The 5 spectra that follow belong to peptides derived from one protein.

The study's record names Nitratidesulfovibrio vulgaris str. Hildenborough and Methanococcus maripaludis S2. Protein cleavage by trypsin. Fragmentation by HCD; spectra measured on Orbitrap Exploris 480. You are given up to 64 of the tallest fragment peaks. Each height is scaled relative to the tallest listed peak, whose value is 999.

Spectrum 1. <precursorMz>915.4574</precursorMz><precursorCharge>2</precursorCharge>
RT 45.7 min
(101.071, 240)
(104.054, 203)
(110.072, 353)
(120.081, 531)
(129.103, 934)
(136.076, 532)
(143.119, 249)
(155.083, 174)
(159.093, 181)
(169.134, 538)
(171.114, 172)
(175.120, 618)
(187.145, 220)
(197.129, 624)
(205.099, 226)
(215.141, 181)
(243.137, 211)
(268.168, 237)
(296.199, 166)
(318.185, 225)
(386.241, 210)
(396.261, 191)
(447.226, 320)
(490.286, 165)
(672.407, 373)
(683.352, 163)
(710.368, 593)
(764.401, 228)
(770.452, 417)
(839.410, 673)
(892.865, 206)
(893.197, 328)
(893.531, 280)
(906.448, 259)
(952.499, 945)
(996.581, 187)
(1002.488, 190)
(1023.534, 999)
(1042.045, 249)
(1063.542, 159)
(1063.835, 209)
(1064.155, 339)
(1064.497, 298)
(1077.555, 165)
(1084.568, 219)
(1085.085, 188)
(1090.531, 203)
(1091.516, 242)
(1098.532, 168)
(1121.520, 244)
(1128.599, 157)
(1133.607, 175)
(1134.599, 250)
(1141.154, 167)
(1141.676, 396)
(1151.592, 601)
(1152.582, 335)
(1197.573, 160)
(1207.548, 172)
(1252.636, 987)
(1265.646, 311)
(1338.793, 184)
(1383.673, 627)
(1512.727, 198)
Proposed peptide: FGIEMTQALEGYMLAR
Probability: 0.99
Fragment annotation: 175.120 is y1+ | 490.286 is y4+ | 710.368 is y6+ | 839.410 is y7+ | 952.499 is y8+ | 1023.534 is y9+ | 1151.592 is y10+ | 1252.636 is y11+ | 1383.673 is y12+ | 1512.727 is y13+ | 205.099 is b2+ | 318.185 is b3+ | 447.226 is b4+ | 906.448 is precursor-H2O++ | 143.119 is internal GI-CO | 171.114 is internal GI | 215.141 is internal IE-CO | 243.137 is internal IE | 101.071 is immonium Q | 104.054 is immonium M | 120.081 is immonium F | 136.076 is immonium Y

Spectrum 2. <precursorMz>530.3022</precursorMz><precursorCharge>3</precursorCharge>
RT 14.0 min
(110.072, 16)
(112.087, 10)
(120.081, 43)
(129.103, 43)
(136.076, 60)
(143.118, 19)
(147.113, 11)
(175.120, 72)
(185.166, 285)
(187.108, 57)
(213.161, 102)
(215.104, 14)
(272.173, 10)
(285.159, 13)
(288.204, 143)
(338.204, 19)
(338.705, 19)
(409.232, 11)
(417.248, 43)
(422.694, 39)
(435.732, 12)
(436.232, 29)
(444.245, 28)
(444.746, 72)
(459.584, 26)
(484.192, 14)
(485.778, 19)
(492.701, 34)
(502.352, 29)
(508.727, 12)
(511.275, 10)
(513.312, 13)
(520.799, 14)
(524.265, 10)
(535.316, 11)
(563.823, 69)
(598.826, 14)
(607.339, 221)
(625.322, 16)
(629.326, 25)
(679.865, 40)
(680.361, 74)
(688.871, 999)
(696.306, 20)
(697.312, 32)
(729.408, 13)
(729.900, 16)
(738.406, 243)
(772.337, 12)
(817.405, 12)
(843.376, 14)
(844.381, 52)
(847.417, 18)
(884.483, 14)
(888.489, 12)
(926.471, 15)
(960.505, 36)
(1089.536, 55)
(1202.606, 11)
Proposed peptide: IVYSGVGKRPDEIR
Probability: 0.99
Fragment annotation: 175.120 is y1+ | 288.204 is y2+ | 417.248 is y3+ | 629.326 is y5+ | 485.778 is y8++ | 535.316 is y9++ | 563.823 is y10++ | 607.339 is y11++ | 688.871 is y12++ | 459.584 is y12+++ | 738.406 is y13++ | 213.161 is b2+ | 598.826 is y11-NH3++ | 679.865 is y12-H2O++ | 680.361 is y12-NH3++ | 520.799 is b10-NH3++ | 185.166 is a2+ | 112.087 is immonium R-NH3 | 136.076 is immonium Y

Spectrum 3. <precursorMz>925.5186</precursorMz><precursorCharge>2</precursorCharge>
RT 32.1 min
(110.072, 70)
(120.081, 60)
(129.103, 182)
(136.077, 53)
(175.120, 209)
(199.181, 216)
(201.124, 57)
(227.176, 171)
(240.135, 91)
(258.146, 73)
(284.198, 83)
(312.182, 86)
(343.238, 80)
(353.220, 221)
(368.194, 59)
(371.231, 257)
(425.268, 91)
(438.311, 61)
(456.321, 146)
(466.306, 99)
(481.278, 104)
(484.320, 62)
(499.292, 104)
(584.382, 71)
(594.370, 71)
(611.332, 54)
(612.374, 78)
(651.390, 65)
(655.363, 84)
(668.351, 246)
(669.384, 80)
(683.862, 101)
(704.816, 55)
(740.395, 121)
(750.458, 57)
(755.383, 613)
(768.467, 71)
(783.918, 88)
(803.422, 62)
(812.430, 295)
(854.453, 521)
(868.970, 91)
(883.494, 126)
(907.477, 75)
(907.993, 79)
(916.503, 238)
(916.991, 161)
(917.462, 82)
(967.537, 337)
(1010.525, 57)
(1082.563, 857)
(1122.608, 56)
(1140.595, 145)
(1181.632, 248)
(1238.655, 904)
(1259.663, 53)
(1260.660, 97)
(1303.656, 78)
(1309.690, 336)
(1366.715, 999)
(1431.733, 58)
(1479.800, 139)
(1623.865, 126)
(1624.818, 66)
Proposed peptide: LLGSLGAGVDIVSGGELHR
Probability: 0.99
Fragment annotation: 175.120 is y1+ | 312.182 is y2+ | 425.268 is y3+ | 611.332 is y5+ | 668.351 is y6+ | 755.383 is y7+ | 854.453 is y8+ | 967.537 is y9+ | 1082.563 is y10+ | 1181.632 is y11+ | 1238.655 is y12+ | 1309.690 is y13+ | 1366.715 is y14+ | 683.862 is y14++ | 1479.800 is y15+ | 783.918 is y16++ | 1623.865 is y17+ | 812.430 is y17++ | 868.970 is y18++ | 227.176 is b2+ | 284.198 is b3+ | 371.231 is b4+ | 484.320 is b5+ | 612.374 is b7+ | 768.467 is b9+ | 883.494 is b10+ | 803.422 is y17-H2O++ | 353.220 is b4-H2O+ | 466.306 is b5-H2O+ | 594.370 is b7-H2O+ | 651.390 is b8-H2O+ | 750.458 is b9-H2O+ | 199.181 is a2+ | 343.238 is a4+ | 456.321 is a5+ | 584.382 is a7+ | 916.503 is precursor-H2O++ | 201.124 is internal SL | 240.135 is internal LGS-H2O | 258.146 is internal LGS | 110.072 is immonium H

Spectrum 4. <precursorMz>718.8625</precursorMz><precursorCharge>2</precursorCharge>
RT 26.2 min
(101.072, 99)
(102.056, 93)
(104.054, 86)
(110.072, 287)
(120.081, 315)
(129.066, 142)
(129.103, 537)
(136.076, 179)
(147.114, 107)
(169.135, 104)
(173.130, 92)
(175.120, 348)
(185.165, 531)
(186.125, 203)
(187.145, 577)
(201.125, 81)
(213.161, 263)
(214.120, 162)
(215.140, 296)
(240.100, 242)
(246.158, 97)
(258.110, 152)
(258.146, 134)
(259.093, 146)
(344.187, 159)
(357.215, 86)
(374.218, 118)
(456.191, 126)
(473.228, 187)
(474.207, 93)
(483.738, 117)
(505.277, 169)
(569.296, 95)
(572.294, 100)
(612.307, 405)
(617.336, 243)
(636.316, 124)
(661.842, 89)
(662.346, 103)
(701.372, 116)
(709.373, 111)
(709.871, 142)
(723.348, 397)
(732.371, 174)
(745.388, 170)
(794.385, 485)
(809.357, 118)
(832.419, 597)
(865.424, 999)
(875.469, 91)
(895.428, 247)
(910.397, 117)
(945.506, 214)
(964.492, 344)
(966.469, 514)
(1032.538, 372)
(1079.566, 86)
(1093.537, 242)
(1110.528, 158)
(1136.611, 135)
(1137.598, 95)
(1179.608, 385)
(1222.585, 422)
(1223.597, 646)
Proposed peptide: TIEEVAASMGTTAR
Probability: 0.99
Fragment annotation: 175.120 is y1+ | 246.158 is y2+ | 505.277 is y5+ | 636.316 is y6+ | 723.348 is y7+ | 794.385 is y8+ | 865.424 is y9+ | 964.492 is y10+ | 1093.537 is y11+ | 1222.585 is y12+ | 215.140 is b2+ | 344.187 is b3+ | 473.228 is b4+ | 572.294 is b5+ | 187.145 is a2+ | 102.056 is immonium E | 104.054 is immonium M

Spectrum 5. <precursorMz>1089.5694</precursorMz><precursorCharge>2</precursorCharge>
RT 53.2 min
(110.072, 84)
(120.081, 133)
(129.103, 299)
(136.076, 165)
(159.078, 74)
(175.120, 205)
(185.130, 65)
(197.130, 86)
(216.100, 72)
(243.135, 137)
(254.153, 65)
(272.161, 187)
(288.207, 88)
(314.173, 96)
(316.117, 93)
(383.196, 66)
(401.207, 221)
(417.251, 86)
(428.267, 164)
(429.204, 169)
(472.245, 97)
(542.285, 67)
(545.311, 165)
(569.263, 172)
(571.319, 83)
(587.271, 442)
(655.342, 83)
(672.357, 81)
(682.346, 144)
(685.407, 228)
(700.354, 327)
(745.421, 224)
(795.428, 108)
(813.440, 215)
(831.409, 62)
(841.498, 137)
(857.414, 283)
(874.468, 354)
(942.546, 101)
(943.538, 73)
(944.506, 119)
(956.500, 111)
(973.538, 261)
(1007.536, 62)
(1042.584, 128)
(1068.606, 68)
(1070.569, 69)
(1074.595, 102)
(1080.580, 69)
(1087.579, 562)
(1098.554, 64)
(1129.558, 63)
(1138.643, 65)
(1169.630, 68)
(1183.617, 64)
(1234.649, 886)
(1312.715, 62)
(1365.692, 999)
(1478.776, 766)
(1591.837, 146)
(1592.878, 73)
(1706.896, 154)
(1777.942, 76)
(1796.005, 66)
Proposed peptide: SALEADILMFNVESLQELR
Probability: 0.99
Fragment annotation: 175.120 is y1+ | 288.207 is y2+ | 417.251 is y3+ | 545.311 is y4+ | 745.421 is y6+ | 874.468 is y7+ | 973.538 is y8+ | 1087.579 is y9+ | 1234.649 is y10+ | 1365.692 is y11+ | 1478.776 is y12+ | 1706.896 is y14+ | 1777.942 is y15+ | 159.078 is b2+ | 272.161 is b3+ | 401.207 is b4+ | 472.245 is b5+ | 587.271 is b6+ | 700.354 is b7+ | 813.440 is b8+ | 956.500 is y8-NH3+ | 254.153 is b3-H2O+ | 383.196 is b4-H2O+ | 569.263 is b6-H2O+ | 682.346 is b7-H2O+ | 795.428 is b8-H2O+ | 672.357 is a7+ | 185.130 is internal AL | 243.135 is internal LE | 314.173 is internal ALE | 316.117 is internal EAD | 429.204 is internal LEAD | 120.081 is immonium F

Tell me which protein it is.
Diaminopimelate decarboxylase (lysA-1, Q72BI9, Nitratidesulfovibrio vulgaris).

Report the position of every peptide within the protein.
LLGSLGAGVDIVSGGELHR (70-88), IVYSGVGKRPDEIR (99-112), SALEADILMFNVESLQELR (113-131), TIEEVAASMGTTAR (132-145), FGIEMTQALEGYMLAR (171-186).

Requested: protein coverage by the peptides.
20% (82 of 412 residues).